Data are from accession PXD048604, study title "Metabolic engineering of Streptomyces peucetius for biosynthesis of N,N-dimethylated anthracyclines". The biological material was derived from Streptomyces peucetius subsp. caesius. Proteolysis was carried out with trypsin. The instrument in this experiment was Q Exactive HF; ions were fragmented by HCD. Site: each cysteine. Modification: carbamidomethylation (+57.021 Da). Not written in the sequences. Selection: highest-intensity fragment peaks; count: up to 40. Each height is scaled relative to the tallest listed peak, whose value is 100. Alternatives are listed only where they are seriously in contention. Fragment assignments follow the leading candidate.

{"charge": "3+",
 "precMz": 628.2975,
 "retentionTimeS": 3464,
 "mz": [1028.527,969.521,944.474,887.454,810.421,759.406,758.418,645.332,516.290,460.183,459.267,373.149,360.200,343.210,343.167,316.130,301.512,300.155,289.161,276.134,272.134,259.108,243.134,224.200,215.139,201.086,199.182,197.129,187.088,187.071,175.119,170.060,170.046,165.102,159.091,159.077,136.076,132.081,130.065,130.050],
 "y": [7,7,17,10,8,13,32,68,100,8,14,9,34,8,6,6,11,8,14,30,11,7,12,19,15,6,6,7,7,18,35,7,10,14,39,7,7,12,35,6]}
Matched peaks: 175.119 [y(1)], 289.161 [y(2)], 360.200 [y(3)], 459.267 [y(4)], 516.290 [y(5)], 645.332 [y(6)], 758.418 [y(7)], 887.454 [y(8)], 944.474 [y(9)], 276.134 [b(2)], 272.134 [y(2)-NH3], 343.167 [y(3)-NH3], 259.108 [b(2)-NH3], 159.077 [internal GE-CO], 187.071 [internal GE], 215.139 [internal EL-CO], 243.134 [internal EL], 300.155 [internal GEL], 316.130 [internal EW], 373.149 [internal EWG], 460.183 [internal GSEW], 159.091 [W immonium]
Interpretation: FQFGGSEWGELEGVANR, 0.99
Molecular formula: C84H119N23O27; Mass error: +3.2 ppm; Cleavages seen: 10 of 16; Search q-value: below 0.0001; Protein: Glycine--tRNA ligase (glyQS, A0ABY6I847); Protein's organism: Streptomyces peucetius